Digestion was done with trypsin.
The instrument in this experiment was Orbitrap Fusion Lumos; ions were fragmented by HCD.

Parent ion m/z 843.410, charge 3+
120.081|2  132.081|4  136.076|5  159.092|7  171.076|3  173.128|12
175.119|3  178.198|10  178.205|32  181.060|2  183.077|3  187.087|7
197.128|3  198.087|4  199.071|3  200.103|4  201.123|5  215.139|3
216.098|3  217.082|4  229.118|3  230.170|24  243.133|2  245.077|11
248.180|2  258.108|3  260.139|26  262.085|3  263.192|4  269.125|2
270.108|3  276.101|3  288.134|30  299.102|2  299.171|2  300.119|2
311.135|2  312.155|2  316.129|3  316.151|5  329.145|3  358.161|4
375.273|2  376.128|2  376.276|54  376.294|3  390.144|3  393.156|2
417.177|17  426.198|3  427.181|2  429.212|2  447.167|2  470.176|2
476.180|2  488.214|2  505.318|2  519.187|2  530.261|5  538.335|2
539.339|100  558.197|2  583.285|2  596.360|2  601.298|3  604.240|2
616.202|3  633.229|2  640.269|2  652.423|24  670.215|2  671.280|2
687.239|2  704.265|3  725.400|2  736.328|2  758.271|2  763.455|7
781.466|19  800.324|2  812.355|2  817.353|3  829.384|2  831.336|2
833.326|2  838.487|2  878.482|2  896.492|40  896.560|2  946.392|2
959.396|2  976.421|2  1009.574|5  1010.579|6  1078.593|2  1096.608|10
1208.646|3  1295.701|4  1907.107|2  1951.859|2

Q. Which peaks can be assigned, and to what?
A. 376.276 -> y1, 539.339 -> y2, 652.423 -> y3, 781.466 -> y4, 896.492 -> y5, 1009.574 -> y6, 1096.608 -> y7, 1295.701 -> y9, 288.134 -> b2, 417.177 -> b3, 530.261 -> b4, 601.298 -> b5, 829.384 -> b7, 976.421 -> b8, 763.455 -> y4-H2O, 878.482 -> y5-H2O, 1078.593 -> y7-H2O, 583.285 -> b5-H2O, 812.355 -> b7-NH3, 959.396 -> b8-NH3, 260.139 -> a2, 173.128 -> int SI-CO, 198.087 -> int QS-H2O, 200.103 -> int AQ, 201.123 -> int SI, 215.139 -> int EL-CO, 216.098 -> int QS, 217.082 -> int DE-CO, 229.118 -> int ID, 243.133 -> int EL, 245.077 -> int DE, 258.108 -> int QE, 262.085 -> int NM[Oxidation], 276.101 -> int M[Oxidation]Q, 299.171 -> int LAN, 311.135 -> int QEA-H2O, 316.129 -> int WE, 316.151 -> int SID, 329.145 -> int QEA, 358.161 -> int IDE, 376.128 -> int NNM[Oxidation], 390.144 -> int NM[Oxidation]Q, 429.212 -> int WEL, 447.167 -> int ANNM[Oxidation], 476.180 -> int M[Oxidation]QEA, 519.187 -> int NM[Oxidation]QE, 136.076 -> imm Y, 159.092 -> imm W, 230.170 -> tag ion, 1010.579 -> y6 13C

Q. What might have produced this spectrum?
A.
1. TWELANNM[Oxidation]QEAQSIDEIYK[TMT6plex] 0.99

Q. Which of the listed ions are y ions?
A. y1, y2, y3, y4, y5, y6, y7 and y9.

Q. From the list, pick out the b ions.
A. b2, b3, b4, b5, b7 and b8.